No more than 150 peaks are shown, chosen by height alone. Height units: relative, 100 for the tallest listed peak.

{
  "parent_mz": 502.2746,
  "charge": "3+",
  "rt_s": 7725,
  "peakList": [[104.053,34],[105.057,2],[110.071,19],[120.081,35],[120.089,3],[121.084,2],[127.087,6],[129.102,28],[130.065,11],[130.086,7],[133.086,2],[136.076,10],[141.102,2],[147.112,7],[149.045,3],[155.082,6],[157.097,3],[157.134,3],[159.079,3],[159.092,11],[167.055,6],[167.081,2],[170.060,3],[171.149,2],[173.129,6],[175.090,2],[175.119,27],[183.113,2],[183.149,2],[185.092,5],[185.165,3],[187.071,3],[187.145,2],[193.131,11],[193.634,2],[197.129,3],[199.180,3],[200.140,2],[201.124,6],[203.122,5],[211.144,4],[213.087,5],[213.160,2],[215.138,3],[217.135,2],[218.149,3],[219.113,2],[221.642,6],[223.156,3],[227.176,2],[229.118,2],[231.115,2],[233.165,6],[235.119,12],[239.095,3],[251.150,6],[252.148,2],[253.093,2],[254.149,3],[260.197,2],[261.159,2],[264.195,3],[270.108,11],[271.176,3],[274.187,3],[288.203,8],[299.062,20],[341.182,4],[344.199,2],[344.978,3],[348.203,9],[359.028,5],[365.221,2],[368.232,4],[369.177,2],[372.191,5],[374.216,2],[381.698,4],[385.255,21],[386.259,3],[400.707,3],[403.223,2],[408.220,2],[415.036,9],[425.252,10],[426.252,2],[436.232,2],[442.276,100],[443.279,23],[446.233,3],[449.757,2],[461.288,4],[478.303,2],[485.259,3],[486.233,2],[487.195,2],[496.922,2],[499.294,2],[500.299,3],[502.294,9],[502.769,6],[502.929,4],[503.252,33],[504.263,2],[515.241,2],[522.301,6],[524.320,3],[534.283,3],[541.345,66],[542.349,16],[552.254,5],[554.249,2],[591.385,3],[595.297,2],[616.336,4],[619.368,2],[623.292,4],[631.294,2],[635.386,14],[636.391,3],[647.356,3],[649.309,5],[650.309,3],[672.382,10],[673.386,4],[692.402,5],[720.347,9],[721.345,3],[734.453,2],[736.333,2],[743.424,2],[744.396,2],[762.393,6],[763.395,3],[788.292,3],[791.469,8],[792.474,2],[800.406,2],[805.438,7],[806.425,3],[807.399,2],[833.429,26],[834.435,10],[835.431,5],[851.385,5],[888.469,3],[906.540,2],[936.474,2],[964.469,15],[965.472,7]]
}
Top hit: LPHLWDAMVGPLR
Confidence in the match: high, 99%
Modifications: none; Elemental formula: C70H109N19O16S; Theoretical neutral mass: 1503.8020 Da; Precursor mass error: -0.0 ppm; Share of listed intensity explained: 59%; Bonds covered: 10 of 12; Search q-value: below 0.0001; Species: Homo sapiens; Observed mass: 1503.802 Da; Residues the ladder does not order: L1-P2, W5-D6
Assigned peaks: M immonium = 104.05 | M immonium M+1 = 105.06 | H immonium = 110.07 | GP-CO internal = 127.09 | VG-CO internal = 129.10 | GP internal = 155.08 | VG internal = 157.10 | W immonium = 159.09 | y1 = 175.12 | a2 = 183.15 | DA internal = 187.07 | y3++ = 193.13 | y3++ M+1 = 193.63 | MV-CO internal = 203.12 | b2 = 211.14 | y4++ = 221.64 | HL-CO internal = 223.16 | MV internal = 231.12 | PH internal = 235.12 | HL internal = 251.15 | VGP internal = 254.15 | y5++ = 271.18 | y2 = 288.20 | b3 = 348.20 | y3-NH3 = 368.23 | b6++ = 381.70 | y3 = 385.26 | y3 M+1 = 386.26 | y4-NH3 = 425.25 | y4-NH3 M+1 = 426.25 | y4 = 442.28 | y4 M+1 = 443.28 | b4 = 461.29 | LWDA internal = 486.23 | y5-NH3 = 524.32 | PHLW internal = 534.28 | y5 = 541.35 | y5 M+1 = 542.35 | HLWD internal = 552.25 | PHLWD internal = 649.31 | PHLWD internal M+1 = 650.31 | y6 = 672.38 | y6 M+1 = 673.39 | PHLWDA internal = 720.35 | PHLWDA internal M+1 = 721.35 | y7 = 743.42 | b6 = 762.39 | b6 M+1 = 763.40 | a7 = 805.44 | b7 = 833.43 | b7 M+1 = 834.44 | b7 M+2 = 835.43 | a8 = 936.47 | b8 = 964.47 | b8 M+1 = 965.47

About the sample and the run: The study covers Homo sapiens and Mus musculus. Proteins were proteolysed with trypsin. The spectra were recorded on Q Exactive.